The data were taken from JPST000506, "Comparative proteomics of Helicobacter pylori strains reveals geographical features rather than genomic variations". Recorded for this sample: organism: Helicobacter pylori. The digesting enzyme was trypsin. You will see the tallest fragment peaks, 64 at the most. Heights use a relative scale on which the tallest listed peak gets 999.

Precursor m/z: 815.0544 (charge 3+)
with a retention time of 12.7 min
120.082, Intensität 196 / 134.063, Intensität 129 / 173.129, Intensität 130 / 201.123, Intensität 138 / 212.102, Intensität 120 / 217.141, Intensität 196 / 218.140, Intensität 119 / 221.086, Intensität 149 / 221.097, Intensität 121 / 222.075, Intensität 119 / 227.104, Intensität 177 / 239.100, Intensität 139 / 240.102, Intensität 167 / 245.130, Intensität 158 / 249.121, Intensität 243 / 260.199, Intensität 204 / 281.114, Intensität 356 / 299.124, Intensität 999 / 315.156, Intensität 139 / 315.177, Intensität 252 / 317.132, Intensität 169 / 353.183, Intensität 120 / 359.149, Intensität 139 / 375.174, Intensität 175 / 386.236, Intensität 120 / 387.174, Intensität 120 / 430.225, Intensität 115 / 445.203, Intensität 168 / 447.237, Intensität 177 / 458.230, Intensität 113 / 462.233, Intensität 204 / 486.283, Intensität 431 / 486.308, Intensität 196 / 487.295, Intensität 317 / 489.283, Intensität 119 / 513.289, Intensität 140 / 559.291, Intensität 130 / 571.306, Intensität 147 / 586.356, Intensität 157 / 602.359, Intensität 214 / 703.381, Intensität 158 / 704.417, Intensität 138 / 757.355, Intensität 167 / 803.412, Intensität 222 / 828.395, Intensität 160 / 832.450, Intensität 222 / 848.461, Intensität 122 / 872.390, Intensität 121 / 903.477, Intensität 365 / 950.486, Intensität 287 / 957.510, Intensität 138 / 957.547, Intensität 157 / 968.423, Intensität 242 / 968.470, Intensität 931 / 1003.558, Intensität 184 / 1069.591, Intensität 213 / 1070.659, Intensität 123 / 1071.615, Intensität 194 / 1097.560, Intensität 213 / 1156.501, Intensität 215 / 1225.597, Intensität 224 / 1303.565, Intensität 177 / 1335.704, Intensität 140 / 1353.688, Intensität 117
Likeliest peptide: TEQVLEQIAQFGMPNYFGSQR (90%)
Modifications: none; Formula: C108H163N29O34S; Calculated mass: 2442.1638 Da; Precursor error: -9.2 ppm; From protein: tRNA pseudouridine synthase D (truD, Q9ZKS5); Residues: 149-169; Order taken from the database: T1-Q3, E6-Q7, I8-Q10, G12-M13, P14-N15, Y16-F17, G18-R21
Assignments:
  120.082 Imm-F
  359.149 b3
  430.225 a4
  447.237 y4
  458.230 b4
  571.306 b5
  757.355 y6
  828.395 b7
  968.470 y8
  1156.501 y10
  1303.565 y11